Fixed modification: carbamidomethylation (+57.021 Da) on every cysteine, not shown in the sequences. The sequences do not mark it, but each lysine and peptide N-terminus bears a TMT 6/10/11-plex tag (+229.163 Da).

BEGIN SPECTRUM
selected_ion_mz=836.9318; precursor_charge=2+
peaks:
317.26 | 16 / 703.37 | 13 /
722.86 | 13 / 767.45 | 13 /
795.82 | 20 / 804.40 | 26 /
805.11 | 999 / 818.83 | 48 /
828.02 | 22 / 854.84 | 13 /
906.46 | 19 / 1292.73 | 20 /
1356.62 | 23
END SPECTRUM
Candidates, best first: unassigned
Precursor neutral mass: 1671.849 Da

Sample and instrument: The sample was prepared from Saccharomyces cerevisiae. The sample: run type: fraction series; method: TMT 2-plex, multinotch SPS-MS3, Orbitrap Fusion; fraction: super-fraction 10. Fragment tolerance: 0.5 m/z.